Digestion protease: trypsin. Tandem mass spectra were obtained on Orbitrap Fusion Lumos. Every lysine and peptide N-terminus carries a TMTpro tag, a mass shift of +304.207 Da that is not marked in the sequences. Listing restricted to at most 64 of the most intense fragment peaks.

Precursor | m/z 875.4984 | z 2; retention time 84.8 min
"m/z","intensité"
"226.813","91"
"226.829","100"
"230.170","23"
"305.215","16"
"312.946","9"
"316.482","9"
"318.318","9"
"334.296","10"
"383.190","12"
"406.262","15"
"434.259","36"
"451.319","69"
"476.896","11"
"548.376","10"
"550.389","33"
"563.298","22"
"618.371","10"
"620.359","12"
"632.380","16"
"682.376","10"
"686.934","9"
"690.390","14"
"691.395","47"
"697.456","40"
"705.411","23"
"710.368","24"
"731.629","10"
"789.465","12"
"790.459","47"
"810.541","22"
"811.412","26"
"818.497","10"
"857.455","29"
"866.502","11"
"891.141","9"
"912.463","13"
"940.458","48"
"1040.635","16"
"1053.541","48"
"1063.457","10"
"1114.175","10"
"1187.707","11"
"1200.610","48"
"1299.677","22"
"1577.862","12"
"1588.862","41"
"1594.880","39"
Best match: Q(+0.98)EFTELFVK (firm, 99%)
Mods: deamidation on Q1 | Molecular formula: C70[13C]14H130N12[15N]4O23 | Error: -1.3 ppm | Explained intensity: 44% | Bonds covered: 8 of 8 | Neutral mass: 1748.982 Da | Order not fixed by the main ion series: none
Marked peaks:
* 305.215 = tag ion
* 406.262 = a1
* 434.259 = b1
* 451.319 = y1
* 550.389 = y2
* 563.298 = b2
* 682.376 = a3
* 697.456 = y3
* 710.368 = b3
* 810.541 = y4
* 811.412 = b4
* 912.463 = a5
* 940.458 = b5
* 1040.635 = y6
* 1053.541 = b6
* 1187.707 = y7
* 1200.610 = b7
* 1299.677 = b8